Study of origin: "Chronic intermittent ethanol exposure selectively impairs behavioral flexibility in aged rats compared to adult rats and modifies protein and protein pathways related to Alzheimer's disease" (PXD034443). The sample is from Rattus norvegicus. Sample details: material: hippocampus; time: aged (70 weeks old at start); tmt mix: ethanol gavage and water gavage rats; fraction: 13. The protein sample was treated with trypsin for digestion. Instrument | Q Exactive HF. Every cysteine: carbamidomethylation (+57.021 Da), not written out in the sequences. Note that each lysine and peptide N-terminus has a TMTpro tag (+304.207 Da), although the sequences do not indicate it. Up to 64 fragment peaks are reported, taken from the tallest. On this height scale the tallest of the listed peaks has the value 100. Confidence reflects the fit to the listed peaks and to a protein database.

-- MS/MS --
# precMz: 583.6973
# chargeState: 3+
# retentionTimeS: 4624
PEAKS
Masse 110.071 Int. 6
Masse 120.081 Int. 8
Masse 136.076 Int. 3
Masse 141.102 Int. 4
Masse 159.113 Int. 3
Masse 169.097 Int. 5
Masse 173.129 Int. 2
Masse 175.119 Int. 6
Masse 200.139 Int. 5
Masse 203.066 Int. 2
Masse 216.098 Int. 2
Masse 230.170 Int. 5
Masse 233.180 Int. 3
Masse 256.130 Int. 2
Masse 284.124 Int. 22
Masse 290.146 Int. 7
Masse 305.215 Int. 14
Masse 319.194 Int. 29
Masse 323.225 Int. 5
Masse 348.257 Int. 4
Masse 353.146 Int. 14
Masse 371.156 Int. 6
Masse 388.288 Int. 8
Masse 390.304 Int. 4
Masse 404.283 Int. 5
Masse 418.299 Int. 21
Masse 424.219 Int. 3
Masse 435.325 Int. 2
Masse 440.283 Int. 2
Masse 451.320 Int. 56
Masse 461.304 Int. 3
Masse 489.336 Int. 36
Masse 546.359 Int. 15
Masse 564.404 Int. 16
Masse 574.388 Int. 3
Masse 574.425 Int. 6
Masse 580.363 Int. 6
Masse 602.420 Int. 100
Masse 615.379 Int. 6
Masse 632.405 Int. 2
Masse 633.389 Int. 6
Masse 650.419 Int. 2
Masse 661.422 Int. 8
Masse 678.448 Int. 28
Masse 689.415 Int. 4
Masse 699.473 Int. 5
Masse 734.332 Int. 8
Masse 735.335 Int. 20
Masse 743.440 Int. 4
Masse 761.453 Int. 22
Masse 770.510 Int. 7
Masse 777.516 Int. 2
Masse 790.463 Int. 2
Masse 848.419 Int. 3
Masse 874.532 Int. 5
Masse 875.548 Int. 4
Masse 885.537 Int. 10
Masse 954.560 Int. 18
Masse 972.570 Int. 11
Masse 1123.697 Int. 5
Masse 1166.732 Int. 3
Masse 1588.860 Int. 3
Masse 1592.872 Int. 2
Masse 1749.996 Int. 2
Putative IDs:
1. LALPADSVNIK (confident)
Precursor error: +0.4 ppm | Matched intensity: 60% | Backbone bonds with an ion: 10 of 10 | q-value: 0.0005 | Source protein: Cullin-5 (Cul5, Q9JJ31) | Residues whose order the peaks leave open: none
Matched peaks: 141.102: int. PA-CO; 169.097: int. PA; 203.066: int. DS; 284.124: int. PAD; 305.215: whole tag; 371.156: int. PADS; 390.304: a1; 418.299: b1; 451.320: y1; 489.336: b2; 564.404: y2; 574.425: a3; 602.420: b3; 661.422: y3-NH3; 678.448: y3; 699.473: b4; 770.510: b5; 777.516: y4; 885.537: b6; 954.560: b7-H2O; 972.570: b7